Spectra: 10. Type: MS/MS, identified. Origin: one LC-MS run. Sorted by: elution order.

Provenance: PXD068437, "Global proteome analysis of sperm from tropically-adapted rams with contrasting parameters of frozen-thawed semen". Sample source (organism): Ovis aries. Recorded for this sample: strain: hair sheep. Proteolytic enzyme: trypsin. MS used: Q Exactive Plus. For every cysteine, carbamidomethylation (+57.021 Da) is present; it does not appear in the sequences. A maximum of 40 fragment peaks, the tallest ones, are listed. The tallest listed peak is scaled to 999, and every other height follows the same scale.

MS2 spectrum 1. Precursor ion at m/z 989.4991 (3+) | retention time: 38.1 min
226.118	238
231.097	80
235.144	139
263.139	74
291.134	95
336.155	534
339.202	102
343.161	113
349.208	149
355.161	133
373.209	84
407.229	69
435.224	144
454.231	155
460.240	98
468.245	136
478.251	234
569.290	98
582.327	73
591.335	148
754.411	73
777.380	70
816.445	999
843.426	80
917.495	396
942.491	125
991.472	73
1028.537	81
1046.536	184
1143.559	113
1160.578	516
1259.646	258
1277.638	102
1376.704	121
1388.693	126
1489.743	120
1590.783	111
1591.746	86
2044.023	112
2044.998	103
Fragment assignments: int PQ at 226.12, int TE at 231.10, int YV-28 at 235.14, int YV at 263.14, b3 at 336.16, int PQI at 339.20, int EVN at 343.16, y3 at 349.21, int PQE at 355.16, a4 at 407.23, b4 at 435.22, int PQEV at 454.23, y4-18 at 460.24, int PQIE at 468.25, y4 at 478.25, int PQIET at 569.29, y5 at 591.34, b8-18 at 777.38, y7 at 816.45, y8 at 917.50, y9 at 1046.54, y10-17 at 1143.56, y10 at 1160.58, y11 at 1259.65, b12 at 1277.64, b13 at 1376.70, y12 at 1388.69, y13 at 1489.74, y14 at 1590.78, y18 at 2044.02
Best hit: TAYVSTTAKPQEVTTEVNETPQIETTK (99%)

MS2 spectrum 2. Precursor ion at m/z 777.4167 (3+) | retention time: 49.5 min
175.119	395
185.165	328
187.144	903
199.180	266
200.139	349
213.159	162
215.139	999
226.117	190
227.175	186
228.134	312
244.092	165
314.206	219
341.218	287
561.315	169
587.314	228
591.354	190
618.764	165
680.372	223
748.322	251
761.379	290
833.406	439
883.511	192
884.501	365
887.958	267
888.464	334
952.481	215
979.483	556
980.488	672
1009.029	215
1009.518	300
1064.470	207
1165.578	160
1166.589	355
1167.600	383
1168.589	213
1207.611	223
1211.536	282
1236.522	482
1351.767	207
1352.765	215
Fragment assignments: a2 at 187.14, y2-18 at 200.14, b2 at 215.14, b3 at 314.21, y6 at 587.31, y8 at 761.38, y17^2+ at 887.96, y17^2+ iso1 at 888.46, y18^2+ at 952.48, y19^2+ at 1009.03
Best hit: TLVLEGDQTRPFIVSSPTNGAK (90%)

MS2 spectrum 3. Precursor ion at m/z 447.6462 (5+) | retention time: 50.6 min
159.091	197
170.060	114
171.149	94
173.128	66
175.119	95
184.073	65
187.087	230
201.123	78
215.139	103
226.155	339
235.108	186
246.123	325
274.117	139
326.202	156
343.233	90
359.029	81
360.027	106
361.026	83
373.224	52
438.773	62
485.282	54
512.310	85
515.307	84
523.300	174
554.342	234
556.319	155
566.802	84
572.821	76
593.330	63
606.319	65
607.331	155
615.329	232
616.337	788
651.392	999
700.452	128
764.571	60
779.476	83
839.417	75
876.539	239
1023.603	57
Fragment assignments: imm W at 159.09, a2 at 246.12, b2 at 274.12, y6^2+ at 326.20, int FPK at 373.22, y8^2+ at 438.77, y9^2+ at 512.31, y5 at 554.34, y6 at 651.39, y7 at 779.48, y8 at 876.54, y9 at 1023.60
Best hit: SWNQQHFALVFPKPPRPGK (90%)

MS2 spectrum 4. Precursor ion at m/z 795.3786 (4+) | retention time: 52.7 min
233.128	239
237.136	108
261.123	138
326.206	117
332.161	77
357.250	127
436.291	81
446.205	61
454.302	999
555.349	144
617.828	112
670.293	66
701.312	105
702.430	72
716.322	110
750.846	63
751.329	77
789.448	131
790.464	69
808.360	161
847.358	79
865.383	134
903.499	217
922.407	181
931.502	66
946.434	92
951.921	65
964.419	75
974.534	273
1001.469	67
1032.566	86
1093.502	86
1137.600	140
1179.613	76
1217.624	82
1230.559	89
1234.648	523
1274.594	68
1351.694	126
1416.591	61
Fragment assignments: int PY-28 at 233.13, int PY at 261.12, int PYA at 332.16, y3 at 357.25, y4-18 at 436.29, int PYAN at 446.21, y4 at 454.30, y5 at 555.35, y11^2+ at 617.83, b13^2+ at 701.31, y6 at 702.43, b7 at 716.32, b14^2+ at 750.85, y7 at 789.45, b15^2+ at 808.36, b8 at 847.36, b16^2+ at 865.38, y8 at 903.50, b17^2+ at 922.41, b9 at 946.43, b18-17^2+ at 964.42, y9 at 974.53, b10 at 1093.50, y10 at 1137.60, y11-17 at 1217.62, b11 at 1230.56, y11 at 1234.65
Best hit: AKGTNEDMVFHGNVDNNTPYANSFTPPIK (99%)

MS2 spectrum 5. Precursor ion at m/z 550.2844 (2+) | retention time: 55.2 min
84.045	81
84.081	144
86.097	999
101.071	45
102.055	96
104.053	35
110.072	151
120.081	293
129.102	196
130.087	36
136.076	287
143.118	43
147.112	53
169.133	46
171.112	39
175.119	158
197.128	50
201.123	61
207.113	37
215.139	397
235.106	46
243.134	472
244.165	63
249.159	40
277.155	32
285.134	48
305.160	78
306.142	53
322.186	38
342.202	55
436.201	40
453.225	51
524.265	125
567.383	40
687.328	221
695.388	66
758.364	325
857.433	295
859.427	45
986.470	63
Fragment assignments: imm E-18 at 84.05, imm L/I at 86.10, imm E at 102.06, imm M at 104.05, imm F at 120.08, imm Y at 136.08, int VA-28 at 143.12, int VA at 171.11, y1 at 175.12, int AY-28 at 207.11, a2 at 215.14, int AY at 235.11, b2 at 243.13, y2-17 at 305.16, int AYA at 306.14, y2 at 322.19, b3 at 342.20, y3-17 at 436.20, y3 at 453.23, y4 at 524.27, y5 at 687.33, y6 at 758.36, y7 at 857.43, y8 at 986.47
Best hit: LEVAYAMFR (99%)

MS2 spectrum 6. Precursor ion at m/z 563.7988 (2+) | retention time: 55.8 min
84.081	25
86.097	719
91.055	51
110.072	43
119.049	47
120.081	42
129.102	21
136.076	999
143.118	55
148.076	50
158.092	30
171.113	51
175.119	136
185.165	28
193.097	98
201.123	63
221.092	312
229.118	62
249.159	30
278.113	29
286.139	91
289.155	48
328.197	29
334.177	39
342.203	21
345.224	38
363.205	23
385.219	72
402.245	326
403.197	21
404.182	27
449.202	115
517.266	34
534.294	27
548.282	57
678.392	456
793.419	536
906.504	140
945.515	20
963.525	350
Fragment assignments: imm L/I at 86.10, imm F at 120.08, imm Y at 136.08, y1-17 at 158.09, y1 at 175.12, b3 at 334.18, b4 at 449.20, y5 at 678.39, y6 at 793.42
Best hit: FVSDVQYLR (95%)

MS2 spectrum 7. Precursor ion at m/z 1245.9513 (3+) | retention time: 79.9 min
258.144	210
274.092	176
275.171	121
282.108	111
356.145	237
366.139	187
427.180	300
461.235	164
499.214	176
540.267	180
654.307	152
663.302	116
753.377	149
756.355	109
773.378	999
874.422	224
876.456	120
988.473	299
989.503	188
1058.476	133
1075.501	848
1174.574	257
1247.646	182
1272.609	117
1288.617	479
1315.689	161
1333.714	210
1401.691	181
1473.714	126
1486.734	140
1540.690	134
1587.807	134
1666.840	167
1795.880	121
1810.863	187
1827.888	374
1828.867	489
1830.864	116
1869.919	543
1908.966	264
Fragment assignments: b2 at 258.14, y2 at 275.17, int PEE at 356.15, int PEEA at 427.18, y4 at 461.24, int PSQAD at 499.21, int PEEAL at 540.27, int PEEALN at 654.31, y7-17 at 756.36, y7 at 773.38, y8 at 874.42, y9 at 988.47, y10-17 at 1058.48, y10 at 1075.50, y11 at 1174.57, y12 at 1288.62, b11-18 at 1315.69, b11 at 1333.71, y13 at 1401.69, b26-17^2+ at 1473.71, b15 at 1795.88, y17-17 at 1810.86, y17 at 1827.89, b16 at 1908.97
Best hit: EKPIVFYQQISPDSYLPEEALNVSNTPSQADQK (90%)

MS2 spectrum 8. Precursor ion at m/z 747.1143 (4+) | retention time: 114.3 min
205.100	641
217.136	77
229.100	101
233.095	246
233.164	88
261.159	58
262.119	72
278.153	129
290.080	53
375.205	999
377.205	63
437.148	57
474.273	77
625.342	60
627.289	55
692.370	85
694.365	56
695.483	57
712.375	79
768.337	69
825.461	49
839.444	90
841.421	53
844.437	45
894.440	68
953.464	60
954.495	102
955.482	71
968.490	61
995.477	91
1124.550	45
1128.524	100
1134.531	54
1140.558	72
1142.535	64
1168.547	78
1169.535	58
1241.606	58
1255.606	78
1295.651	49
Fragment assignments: a2 at 205.10, int PM at 229.10, b2 at 233.10, int LF-28 at 233.16, int LF at 261.16, int FN at 262.12, y2 at 278.15, int CE at 290.08, y3 at 375.21, int CEF at 437.15, y4 at 474.27, y7 at 839.44, y8 at 968.49, y9 at 1128.52, y10 at 1241.61
Best hit: TMLFNIHSLEWDKELCEFFAVPMK (90%)

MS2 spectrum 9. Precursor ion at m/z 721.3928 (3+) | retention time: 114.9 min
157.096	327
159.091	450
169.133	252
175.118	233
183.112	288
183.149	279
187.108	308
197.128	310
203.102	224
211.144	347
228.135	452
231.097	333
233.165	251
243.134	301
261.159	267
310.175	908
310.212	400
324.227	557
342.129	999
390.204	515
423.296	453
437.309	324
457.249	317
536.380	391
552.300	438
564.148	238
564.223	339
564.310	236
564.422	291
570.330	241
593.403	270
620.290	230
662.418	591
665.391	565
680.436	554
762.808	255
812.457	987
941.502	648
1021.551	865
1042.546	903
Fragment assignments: a2 at 169.13, int PI-28 at 183.15, b2 at 197.13, int TE-28 at 203.10, int PI at 211.14, int TE at 231.10, int FL-28 at 233.17, int LE at 243.13, int FL at 261.16, y2 at 310.18, b3 at 310.21, int PII at 324.23, int PED at 342.13, int EFL at 390.20, b4 at 423.30, int PIIL at 437.31, b5 at 536.38, y4 at 552.30, b6 at 593.40, b7-18 at 662.42, y5 at 665.39, b7 at 680.44, y6 at 812.46, y7 at 941.50, b10 at 1021.55, y8 at 1042.55
Best hit: VPIILGSPEDVTEFLEIYK (98%)

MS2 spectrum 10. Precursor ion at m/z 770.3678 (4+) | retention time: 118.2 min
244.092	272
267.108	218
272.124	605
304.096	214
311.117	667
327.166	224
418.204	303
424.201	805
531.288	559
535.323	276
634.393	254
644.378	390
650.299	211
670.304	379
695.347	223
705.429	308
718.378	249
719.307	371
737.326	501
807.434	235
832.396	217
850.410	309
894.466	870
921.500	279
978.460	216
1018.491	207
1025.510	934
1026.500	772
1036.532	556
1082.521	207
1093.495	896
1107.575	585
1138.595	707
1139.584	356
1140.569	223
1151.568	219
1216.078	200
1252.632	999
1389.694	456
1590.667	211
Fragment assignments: int QD at 244.09, int EH at 267.11, b3 at 272.12, int GDM at 304.10, y3 at 418.20, y4 at 531.29, y5 at 644.38, y11^2+ at 695.35, y6 at 807.43, y7 at 894.47, y8 at 1025.51, y19^2+ at 1082.52, y9 at 1138.60, y10 at 1252.63, y11 at 1389.69
Best hit: VGDMFVEHLSTGMEGVHNLMSYIIQDR (90%)